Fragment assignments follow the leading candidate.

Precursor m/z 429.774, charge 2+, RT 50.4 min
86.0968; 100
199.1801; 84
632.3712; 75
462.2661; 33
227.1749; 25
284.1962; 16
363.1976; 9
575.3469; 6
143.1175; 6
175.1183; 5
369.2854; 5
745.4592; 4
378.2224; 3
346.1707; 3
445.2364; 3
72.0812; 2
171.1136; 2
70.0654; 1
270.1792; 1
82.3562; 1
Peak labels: immonium V at 72.0812 | immonium L/I at 86.0968 | internal-LG-CO at 143.1175 | internal-LG at 171.1136 | y1 at 175.1183 | a2 at 199.1801 | b2 at 227.1749 | internal-GIV at 270.1792 | b3 at 284.1962 | y3-NH3 at 346.1707 | y3 at 363.1976 | y4-NH3 at 445.2364 | y4 at 462.2661 | y5 at 575.3469 | y6 at 632.3712 | y7 at 745.4592
Likeliest peptide: LLGIVTSR (confidence 99%)
Mods: none
Calculated monoisotopic mass: 857.5335 Da
Explained intensity: 97%
Bond coverage: 6 of 7
Protein match: Inosine-5'-monophosphate dehydrogenase (A0A7M7T9R4)
Location: 158-165

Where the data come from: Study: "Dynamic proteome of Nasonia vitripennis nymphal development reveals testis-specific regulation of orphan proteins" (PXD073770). Biological source: Nasonia vitripennis. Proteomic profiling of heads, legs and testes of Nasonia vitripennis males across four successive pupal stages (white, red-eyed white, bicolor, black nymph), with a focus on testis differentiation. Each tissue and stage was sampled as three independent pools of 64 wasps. Digestion protease: trypsin. What were the spectra measured on? Q Exactive HF.